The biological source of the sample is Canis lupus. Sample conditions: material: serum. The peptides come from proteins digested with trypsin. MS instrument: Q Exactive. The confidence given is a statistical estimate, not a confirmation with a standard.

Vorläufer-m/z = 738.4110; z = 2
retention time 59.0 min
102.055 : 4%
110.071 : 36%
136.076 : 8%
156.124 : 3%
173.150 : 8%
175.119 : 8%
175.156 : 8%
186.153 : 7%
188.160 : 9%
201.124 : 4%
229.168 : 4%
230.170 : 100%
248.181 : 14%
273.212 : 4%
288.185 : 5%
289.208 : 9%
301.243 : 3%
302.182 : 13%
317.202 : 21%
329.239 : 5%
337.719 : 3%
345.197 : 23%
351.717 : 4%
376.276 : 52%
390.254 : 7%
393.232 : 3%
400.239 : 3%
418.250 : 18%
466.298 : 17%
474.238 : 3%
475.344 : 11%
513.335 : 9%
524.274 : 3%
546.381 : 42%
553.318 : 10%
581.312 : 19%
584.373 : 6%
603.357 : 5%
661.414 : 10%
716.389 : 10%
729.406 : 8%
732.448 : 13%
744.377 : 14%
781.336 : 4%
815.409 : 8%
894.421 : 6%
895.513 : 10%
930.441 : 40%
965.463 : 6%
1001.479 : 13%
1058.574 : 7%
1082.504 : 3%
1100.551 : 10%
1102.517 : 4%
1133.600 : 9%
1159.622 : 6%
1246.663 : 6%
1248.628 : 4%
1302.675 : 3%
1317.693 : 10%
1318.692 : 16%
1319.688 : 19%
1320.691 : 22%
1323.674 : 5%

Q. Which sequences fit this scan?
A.
- (tmt)-STYYADAVK(tmt) (prob. 0.99)

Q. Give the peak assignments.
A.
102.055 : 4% n/a
110.071 : 36% n/a
136.076 : 8% imm. Y
156.124 : 3% n/a
173.150 : 8% n/a
175.119 : 8% n/a
175.156 : 8% n/a
186.153 : 7% n/a
188.160 : 9% n/a
201.124 : 4% n/a
229.168 : 4% n/a
230.170 : 100% whole tag
248.181 : 14% n/a
273.212 : 4% n/a
288.185 : 5% n/a
289.208 : 9% a1
301.243 : 3% n/a
302.182 : 13% n/a
317.202 : 21% b1
329.239 : 5% n/a
337.719 : 3% n/a
345.197 : 23% n/a
351.717 : 4% n/a
376.276 : 52% y1
390.254 : 7% a2
393.232 : 3% n/a
400.239 : 3% b2-H2O
418.250 : 18% b2
466.298 : 17% n/a
474.238 : 3% n/a
475.344 : 11% y2
513.335 : 9% n/a
524.274 : 3% n/a
546.381 : 42% y3
553.318 : 10% a3
581.312 : 19% b3
584.373 : 6% n/a
603.357 : 5% n/a
661.414 : 10% y4
716.389 : 10% n/a
729.406 : 8% p-H2O++
732.448 : 13% y5
744.377 : 14% b4
781.336 : 4% n/a
815.409 : 8% b5
894.421 : 6% n/a
895.513 : 10% y6
930.441 : 40% b6
965.463 : 6% n/a
1001.479 : 13% b7
1058.574 : 7% y7
1082.504 : 3% n/a
1100.551 : 10% b8
1102.517 : 4% n/a
1133.600 : 9% n/a
1159.622 : 6% y8
1246.663 : 6% n/a
1248.628 : 4% n/a
1302.675 : 3% n/a
1317.693 : 10% n/a
1318.692 : 16% n/a
1319.688 : 19% n/a
1320.691 : 22% n/a
1323.674 : 5% n/a

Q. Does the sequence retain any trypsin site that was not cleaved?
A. It has none.